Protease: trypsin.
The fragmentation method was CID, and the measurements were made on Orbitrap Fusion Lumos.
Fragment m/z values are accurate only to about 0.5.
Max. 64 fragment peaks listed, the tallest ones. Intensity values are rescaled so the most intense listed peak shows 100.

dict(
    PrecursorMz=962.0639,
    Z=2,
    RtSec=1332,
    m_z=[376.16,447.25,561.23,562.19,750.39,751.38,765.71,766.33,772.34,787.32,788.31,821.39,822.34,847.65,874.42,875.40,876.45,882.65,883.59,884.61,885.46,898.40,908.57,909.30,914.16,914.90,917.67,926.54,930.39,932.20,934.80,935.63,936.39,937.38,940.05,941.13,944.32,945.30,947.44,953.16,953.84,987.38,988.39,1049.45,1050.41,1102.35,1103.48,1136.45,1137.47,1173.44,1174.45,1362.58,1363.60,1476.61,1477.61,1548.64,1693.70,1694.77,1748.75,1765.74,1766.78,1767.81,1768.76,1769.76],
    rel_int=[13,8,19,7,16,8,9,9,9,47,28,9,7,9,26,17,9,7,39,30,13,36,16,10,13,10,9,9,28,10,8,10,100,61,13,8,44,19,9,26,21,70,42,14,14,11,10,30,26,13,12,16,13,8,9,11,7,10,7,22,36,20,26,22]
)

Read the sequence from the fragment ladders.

Charge 2+ and m/z 962.0639 put the neutral mass of the precursor at 1922.113 Da.

With water plus a proton (19.018) as the starting point, the y ladder from the C-terminus reads:
y1 376.16: +357.14 = K(+229.16)
y2 447.25: +71.09 = A
y3 561.23: +113.98 = N
y5 787.32: +226.09 = a gap that may be E + P, or L/I + L/I (this step gives no order)
y6 874.42: +87.10 = S
y7 987.38: +112.96 = L/I
y8 1102.35: +114.97 = D
y9 1173.44: +71.09 = A
Delta (MH+ - last y): 749.68 = a gap that may be K(+229.16) + Y, after taking off the terminal +229.16 (this step gives no order)

b series, N-terminal end first, starting from the mass of a proton (1.007):
b2 750.39: +749.38 = a gap that may be K(+229.16) + Y, after taking off the terminal +229.16 (this step gives no order)
b3 821.39: +71.00 = A
b4 936.39: +115.00 = D
b5 1049.45: +113.06 = L/I
b6 1136.45: +87.00 = S
b8 1362.58: +226.13 = a gap that may be E + P, or L/I + L/I (this step gives no order)
b9 1476.61: +114.03 = N
End of the b ladder to MH+ - H2O: 428.50 = a gap that may be A + K(+229.16) (this step gives no order)

These steps get as far as <gap 749.38>ADLS<gap 226.13>NAK(+229.16), leaving the gaps open. Mass does not tell L from I, so L stands for either.

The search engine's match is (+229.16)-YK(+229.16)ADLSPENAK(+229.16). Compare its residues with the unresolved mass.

749.38: (+229.16)-YK(+229.16), 749.484 by calculation
226.13: PE, 226.095 by calculation
Calculated mass 1922.108 Da; observed 1922.113 Da.

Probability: 0.99
Marked peaks:
m/z 376.16: y1
m/z 447.25: y2
m/z 561.23: y3
m/z 562.19: y3 iso1
m/z 750.39: b2
m/z 751.38: b2 iso1
m/z 787.32: y5
m/z 788.31: y5 iso1
m/z 821.39: b3
m/z 874.42: y6
m/z 875.40: y6 iso1
m/z 936.39: b4
m/z 937.38: b4 iso1
m/z 953.16: p-H2O^2
m/z 987.38: y7
m/z 988.39: y7 iso1
m/z 1049.45: b5
m/z 1102.35: y8
m/z 1136.45: b6
m/z 1137.47: b6 iso1
m/z 1173.44: y9
m/z 1174.45: y9 iso1
m/z 1362.58: b8
m/z 1363.60: b8 iso1
m/z 1476.61: b9